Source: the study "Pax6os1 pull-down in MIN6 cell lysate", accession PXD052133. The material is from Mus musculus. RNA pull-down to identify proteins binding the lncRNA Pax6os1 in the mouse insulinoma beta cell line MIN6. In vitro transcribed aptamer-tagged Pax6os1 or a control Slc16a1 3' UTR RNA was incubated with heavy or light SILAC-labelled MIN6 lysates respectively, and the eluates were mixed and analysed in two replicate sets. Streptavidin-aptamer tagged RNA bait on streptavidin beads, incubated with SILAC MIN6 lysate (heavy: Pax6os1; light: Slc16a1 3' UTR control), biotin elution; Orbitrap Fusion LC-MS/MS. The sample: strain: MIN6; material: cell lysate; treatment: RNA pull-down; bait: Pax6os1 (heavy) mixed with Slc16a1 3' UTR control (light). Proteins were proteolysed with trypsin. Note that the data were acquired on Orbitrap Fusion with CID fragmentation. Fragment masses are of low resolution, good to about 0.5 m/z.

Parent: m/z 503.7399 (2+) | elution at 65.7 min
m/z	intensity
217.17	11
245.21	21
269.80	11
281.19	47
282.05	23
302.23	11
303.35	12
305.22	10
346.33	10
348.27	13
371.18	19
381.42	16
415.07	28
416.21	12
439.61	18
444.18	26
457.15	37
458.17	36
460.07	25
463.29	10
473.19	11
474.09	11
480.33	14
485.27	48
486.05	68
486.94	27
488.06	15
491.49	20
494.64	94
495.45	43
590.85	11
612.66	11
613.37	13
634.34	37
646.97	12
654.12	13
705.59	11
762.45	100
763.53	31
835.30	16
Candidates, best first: {"DEGANAFFK(+8.01)": 0.95}
Formula: C39[13C]6H63N9[15N]2O15 | Precursor error: +0.5 ppm | Share of listed intensity explained: 33% | Backbone bonds with an ion: 3 of 8 | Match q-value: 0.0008 | Protein: ADP/ATP translocase 1 (Slc25a4, P48962) | Position in protein: 264-272 | Protein's organism: Mus musculus | Measured neutral mass: 1005.465 Da
Fragment assignments: a2 (217.17), b2 (245.21), y2 or b3 (302.23), p-H2O^2 (494.64), y5 (634.34), y6 (705.59), y7 (762.45), y7 M+1 (763.53), b8-NH3 (835.30)